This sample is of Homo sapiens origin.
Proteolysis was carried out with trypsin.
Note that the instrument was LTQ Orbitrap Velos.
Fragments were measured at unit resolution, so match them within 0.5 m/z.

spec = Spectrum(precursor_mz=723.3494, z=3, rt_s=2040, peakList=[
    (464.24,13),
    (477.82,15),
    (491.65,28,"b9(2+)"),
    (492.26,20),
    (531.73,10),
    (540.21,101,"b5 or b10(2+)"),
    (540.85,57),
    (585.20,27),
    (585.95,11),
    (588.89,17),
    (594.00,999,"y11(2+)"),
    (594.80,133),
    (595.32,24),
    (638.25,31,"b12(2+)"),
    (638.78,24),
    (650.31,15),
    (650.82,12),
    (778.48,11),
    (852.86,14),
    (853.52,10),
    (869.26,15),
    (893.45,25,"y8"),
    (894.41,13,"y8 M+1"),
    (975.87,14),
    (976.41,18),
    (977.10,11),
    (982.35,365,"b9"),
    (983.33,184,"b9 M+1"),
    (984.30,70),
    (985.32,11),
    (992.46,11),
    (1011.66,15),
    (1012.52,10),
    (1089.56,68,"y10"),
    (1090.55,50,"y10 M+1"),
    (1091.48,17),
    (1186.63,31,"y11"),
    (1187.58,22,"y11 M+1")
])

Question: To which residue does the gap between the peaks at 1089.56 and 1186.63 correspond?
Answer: Gap of 97.07 observed, consistent with residue mass 97.05 for proline (P).

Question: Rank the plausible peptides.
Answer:
* SDAEHCPELPPVDNSIFVAK (99%)

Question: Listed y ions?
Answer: y8, y10 and y11.

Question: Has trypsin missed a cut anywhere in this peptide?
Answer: Missed sites: 0.

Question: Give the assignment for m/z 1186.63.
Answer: m/z: 1186.63 | Ion: y11 | Description: the last 11 residues (PPVDNSIFVAK), charge 1+

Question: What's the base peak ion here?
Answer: m/z 594.00 is labelled y11(2+), which refers to the last 11 residues (PPVDNSIFVAK), charge 2+.